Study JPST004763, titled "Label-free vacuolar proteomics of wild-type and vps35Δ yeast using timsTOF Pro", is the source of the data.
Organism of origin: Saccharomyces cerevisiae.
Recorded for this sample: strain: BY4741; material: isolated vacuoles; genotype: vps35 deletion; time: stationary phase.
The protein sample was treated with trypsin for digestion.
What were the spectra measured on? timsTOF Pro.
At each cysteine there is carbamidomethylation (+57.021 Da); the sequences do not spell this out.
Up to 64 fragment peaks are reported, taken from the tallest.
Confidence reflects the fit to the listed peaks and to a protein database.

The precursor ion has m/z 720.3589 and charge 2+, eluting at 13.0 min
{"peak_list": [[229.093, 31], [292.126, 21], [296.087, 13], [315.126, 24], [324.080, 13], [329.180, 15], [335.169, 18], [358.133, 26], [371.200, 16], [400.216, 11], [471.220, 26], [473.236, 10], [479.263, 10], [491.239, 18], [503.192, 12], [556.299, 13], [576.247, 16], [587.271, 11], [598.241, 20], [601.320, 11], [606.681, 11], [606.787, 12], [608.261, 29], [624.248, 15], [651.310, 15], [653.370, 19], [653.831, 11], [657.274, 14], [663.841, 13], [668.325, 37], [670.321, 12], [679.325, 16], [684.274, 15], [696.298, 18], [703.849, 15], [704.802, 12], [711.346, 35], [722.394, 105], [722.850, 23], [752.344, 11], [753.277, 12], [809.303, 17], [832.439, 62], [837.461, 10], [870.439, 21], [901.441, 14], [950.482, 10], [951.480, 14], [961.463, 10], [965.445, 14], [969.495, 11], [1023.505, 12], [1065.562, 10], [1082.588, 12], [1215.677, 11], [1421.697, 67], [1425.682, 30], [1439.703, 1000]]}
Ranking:
* NNELHILDEQSK [90%]
Molecular formula: C60H98N18O23
Theoretical neutral mass: 1438.7052 Da
Precursor error: -1.4 ppm
Bonds covered: 5 of 11
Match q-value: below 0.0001
Species: Saccharomyces cerevisiae
Neutral mass: 1438.703 Da
Order not fixed by the main ion series: I6-D8, E9-K12
Ion assignments: 491.24 is y4+; 832.44 is y7+; 969.50 is y8+; 1082.59 is y9+; 229.09 is b2+; 358.13 is b3+; 471.22 is b4+; 473.24 is y4-H2O+; 951.48 is y8-H2O+; 1065.56 is y9-NH3+; 711.35 is precursor-H2O++; 1439.70 is precursor+